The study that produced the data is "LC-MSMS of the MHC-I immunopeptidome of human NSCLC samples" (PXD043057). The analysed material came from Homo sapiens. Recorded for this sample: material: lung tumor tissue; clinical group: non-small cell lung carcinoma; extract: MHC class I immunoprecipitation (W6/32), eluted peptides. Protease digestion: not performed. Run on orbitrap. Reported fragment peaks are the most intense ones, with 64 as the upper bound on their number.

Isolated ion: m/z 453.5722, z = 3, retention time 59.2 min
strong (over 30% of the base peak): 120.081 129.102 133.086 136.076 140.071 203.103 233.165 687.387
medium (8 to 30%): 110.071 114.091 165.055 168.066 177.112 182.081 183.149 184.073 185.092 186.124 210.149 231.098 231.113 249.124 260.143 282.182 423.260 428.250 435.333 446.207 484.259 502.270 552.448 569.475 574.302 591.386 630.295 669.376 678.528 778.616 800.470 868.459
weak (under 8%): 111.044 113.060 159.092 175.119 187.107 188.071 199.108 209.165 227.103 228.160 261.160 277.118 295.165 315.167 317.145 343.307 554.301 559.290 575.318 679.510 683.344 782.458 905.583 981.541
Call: TEFLGKEMKLY, probability 99%
Modified residues: none | Precursor mass error: -0.3 ppm | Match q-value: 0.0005 | Source protein: Calcipressin-1 (RCAN1, P53805) | Neutral mass: 1357.695 Da | Residues the ladder does not order: T1-E2, G5-K6
Fragment assignments:
ion	m/z
imm F	120.081
a(2)	203.103
imm Y	136.076
y(7)	868.459
b(2)	231.098
y(1)	182.081
GKEM internal	446.207
y(3)	423.260
EMKL internal	502.270
LGKE internal	428.250
y(2)	295.165
y(8)	981.541
GKE internal	315.167
y(4)	554.301
y(5)	683.344